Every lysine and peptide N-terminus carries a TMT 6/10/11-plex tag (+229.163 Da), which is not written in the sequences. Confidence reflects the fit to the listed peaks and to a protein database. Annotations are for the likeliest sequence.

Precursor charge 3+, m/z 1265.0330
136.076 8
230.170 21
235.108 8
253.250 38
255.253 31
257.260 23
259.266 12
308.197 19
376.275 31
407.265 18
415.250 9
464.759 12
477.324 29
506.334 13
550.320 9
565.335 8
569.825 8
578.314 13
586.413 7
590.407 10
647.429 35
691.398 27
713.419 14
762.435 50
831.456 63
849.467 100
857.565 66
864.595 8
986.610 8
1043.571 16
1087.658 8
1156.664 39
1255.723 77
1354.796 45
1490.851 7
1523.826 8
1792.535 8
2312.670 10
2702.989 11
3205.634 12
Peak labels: 136.076 -> imm(Y), 230.170 -> intact tag, 235.108 -> int AY, 308.197 -> int PPL, 376.275 -> y1, 407.265 -> int PPLV, 415.250 -> b2, 477.324 -> y2, 506.334 -> int PPLVV, 550.320 -> a3, 578.314 -> b3, 590.407 -> y3, 647.429 -> y4, 691.398 -> b4, 762.435 -> b5, 831.456 -> b6-H2O, 849.467 -> b6, 857.565 -> y6, 986.610 -> y7, 1043.571 -> b8, 1087.658 -> y8, 1156.664 -> b9, 1255.723 -> b10, 1354.796 -> b11
Shortlist:
* ANYLASPPLVVAYALAGTVDIDFDTEPIGITK (confidence 99%)
Modified residues: only the fixed ones
Molecular formula: C170[13C]8H280N36[15N]2O52
Calculated mass: 3792.0643 Da
Mass error: +3.4 ppm
Backbone bonds with an ion: 16 of 31
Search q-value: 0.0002
Species: Pisum sativum
Precursor neutral mass: 3792.077 Da

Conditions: Material from Lathyrus oleraceus subsp. oleraceus was analysed. Experimental condition: material: seed protein isolate. The protease here was trypsin. Source instrument: Q Exactive.